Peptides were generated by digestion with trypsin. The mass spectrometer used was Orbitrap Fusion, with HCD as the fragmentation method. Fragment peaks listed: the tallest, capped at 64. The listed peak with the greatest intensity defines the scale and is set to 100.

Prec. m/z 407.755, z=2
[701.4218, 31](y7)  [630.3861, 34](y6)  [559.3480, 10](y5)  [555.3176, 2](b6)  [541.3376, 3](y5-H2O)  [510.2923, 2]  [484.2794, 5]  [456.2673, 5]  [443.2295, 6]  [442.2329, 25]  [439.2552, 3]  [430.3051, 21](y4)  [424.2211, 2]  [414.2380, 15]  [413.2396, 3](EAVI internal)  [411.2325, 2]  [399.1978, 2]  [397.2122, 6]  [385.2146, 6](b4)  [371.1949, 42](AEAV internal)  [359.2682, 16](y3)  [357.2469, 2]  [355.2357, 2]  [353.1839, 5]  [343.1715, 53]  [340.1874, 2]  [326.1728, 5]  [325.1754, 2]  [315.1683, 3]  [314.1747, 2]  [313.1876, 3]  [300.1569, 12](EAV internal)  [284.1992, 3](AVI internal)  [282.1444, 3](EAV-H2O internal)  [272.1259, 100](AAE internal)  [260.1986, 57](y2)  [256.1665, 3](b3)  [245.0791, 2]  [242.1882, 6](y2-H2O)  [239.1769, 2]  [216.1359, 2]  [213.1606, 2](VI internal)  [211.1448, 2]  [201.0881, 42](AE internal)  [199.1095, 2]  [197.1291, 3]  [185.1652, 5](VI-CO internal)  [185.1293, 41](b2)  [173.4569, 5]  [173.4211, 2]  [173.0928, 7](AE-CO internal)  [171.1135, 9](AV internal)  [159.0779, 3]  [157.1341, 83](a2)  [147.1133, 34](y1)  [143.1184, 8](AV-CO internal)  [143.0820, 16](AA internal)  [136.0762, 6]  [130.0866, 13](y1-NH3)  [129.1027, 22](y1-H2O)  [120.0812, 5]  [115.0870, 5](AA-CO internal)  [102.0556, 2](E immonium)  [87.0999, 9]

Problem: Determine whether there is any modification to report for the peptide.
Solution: No modification to report.

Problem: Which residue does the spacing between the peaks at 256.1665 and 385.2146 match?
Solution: Peak-to-peak difference 129.0481; matches glutamate (E), residue mass 129.0426.

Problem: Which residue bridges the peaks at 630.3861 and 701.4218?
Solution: The match is alanine (A): gap 71.0357, residue mass 71.0371.

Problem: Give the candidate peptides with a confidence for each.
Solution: LAAEAVIK
Match confidence: 99%
Not ruled out: nothing close